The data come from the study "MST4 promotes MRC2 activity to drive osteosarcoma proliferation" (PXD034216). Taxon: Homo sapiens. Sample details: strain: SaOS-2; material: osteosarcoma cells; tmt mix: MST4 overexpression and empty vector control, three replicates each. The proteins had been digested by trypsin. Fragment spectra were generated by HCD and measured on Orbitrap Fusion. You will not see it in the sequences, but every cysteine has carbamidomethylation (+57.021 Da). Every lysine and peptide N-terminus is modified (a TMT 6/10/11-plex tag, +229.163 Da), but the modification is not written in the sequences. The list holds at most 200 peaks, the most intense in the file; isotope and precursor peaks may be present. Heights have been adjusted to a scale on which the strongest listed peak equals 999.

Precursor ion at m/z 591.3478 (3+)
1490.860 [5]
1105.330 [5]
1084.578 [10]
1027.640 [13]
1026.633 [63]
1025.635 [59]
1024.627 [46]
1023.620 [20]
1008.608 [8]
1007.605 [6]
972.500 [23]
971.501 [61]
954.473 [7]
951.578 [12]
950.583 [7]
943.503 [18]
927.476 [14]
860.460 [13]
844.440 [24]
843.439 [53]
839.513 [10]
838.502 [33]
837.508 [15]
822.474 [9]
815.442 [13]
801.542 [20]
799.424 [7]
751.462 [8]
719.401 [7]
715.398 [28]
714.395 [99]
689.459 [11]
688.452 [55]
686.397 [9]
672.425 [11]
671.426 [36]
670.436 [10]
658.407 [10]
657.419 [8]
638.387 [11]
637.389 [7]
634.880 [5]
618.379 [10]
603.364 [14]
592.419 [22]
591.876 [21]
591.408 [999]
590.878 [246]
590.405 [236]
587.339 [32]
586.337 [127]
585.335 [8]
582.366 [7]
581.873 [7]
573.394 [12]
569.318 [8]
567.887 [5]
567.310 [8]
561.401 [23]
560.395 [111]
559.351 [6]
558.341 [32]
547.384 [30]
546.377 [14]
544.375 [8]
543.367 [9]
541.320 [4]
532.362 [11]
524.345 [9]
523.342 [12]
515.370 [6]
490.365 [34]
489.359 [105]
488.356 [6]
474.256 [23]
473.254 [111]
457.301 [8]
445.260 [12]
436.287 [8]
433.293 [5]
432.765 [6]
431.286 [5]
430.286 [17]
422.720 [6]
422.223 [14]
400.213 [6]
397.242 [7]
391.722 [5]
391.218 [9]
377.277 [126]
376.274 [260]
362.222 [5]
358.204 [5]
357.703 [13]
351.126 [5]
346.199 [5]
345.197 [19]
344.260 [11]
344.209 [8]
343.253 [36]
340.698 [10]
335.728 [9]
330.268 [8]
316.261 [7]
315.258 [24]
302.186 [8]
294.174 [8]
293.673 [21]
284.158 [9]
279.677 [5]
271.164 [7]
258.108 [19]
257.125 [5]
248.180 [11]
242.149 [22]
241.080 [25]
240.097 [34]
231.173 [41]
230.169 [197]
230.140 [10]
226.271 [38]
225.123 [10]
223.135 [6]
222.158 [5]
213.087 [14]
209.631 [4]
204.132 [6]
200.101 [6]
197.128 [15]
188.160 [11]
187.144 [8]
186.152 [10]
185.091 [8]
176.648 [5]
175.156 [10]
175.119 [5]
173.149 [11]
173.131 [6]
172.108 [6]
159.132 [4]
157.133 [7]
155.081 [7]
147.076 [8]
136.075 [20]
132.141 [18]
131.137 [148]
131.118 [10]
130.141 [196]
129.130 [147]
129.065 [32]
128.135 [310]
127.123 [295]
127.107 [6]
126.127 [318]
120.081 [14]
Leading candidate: DQLQEQLQALK - 99%
Modified residues: only the fixed ones; Chemical formula: C72[13C]8H136N18[15N]2O24; Calculated mass: 1771.0245 Da; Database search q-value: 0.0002; Protein's organism: Homo sapiens; Stretches of unproven order: none
Matched peaks: 126.127 reporter ion | 127.123 reporter ion | 128.135 reporter ion | 129.130 reporter ion | 130.141 reporter ion | 131.137 reporter ion | 132.141 reporter ion isotope | 172.108 int QA-CO | 200.101 int QA | 230.169 intact tag | 231.173 intact tag isotope | 240.097 int QE-H2O | 242.149 int QL | 258.108 int QE | 345.197 b1 | 346.199 b1 isotope | 376.274 y1 | 377.277 y1 isotope | 445.260 a2 | 473.254 b2 | 474.256 b2 isotope | 489.359 y2 | 490.365 y2 isotope | 543.367 y3-NH3 | 558.341 a3 | 560.395 y3 | 561.401 y3 isotope | 586.337 b3 | 587.339 b3 isotope | 671.426 y4-NH3 | 672.425 y4-NH3 isotope | 686.397 a4 | 688.452 y4 | 689.459 y4 isotope | 714.395 b4 | 715.398 b4 isotope | 801.542 y5 | 815.442 a5 | 843.439 b5 | 844.440 b5 isotope | 943.503 a6 | 954.473 b6-NH3 | 971.501 b6 | 972.500 b6 isotope | 1084.578 b7